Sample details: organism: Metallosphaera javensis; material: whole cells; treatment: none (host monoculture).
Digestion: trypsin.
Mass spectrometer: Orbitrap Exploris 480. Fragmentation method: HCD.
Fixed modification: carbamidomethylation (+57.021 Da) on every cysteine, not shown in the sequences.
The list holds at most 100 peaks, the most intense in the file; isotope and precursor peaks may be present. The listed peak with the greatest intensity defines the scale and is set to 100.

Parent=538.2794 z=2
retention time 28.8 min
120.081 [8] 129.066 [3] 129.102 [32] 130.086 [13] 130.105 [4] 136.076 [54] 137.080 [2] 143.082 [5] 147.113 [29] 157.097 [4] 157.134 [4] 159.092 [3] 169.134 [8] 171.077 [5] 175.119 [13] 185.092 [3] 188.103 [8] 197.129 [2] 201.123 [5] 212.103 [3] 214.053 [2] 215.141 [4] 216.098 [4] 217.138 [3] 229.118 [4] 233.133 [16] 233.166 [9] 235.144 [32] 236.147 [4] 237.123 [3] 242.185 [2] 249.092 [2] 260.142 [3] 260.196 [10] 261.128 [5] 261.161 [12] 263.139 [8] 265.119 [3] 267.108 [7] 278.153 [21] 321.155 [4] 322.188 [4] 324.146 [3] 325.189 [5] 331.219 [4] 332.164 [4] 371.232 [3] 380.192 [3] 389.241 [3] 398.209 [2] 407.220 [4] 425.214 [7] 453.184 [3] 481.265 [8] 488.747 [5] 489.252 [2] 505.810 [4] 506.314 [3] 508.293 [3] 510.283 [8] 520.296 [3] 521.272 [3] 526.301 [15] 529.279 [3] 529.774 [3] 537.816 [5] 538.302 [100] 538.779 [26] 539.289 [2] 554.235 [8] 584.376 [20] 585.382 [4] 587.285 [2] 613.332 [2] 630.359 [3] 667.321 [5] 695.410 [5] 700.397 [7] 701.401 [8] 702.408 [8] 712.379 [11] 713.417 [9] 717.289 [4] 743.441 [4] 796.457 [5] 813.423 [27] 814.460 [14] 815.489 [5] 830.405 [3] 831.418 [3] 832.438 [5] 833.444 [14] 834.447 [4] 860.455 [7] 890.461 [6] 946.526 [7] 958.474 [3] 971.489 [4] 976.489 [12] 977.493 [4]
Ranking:
  VYTWHELK (highly likely, 90%)
Molecular formula: C52H74N12O13 | Mass error: -5.2 ppm | Share of listed intensity explained: 37% | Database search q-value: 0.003 | Order taken from the database: none
Fragment annotation: 129.102 (y(1)-H2O), 130.086 (y(1)-NH3), 130.105 (y(1)-H2O isotope), 136.076 (imm. Y), 137.080 (imm. Y isotope), 147.113 (y(1)), 159.092 (imm. W), 235.144 (a(2)), 236.147 (a(2) isotope), 242.185 (y(2)-H2O), 260.196 (y(2)), 263.139 (b(2)), 371.232 (y(3)-H2O), 380.192 (internal-HEL), 389.241 (y(3)), 398.209 (y(6)-H2O++), 407.220 (y(6)++), 488.747 (y(7)++), 489.252 (y(7)++ isotope), 508.293 (y(4)-H2O), 526.301 (y(4)), 529.279 (p-H2O++), 529.774 (p-NH3++), 554.235 (internal-TWHE), 712.379 (y(5)), 813.423 (y(6)), 958.474 (y(7)-H2O), 976.489 (y(7)), 977.493 (y(7) isotope)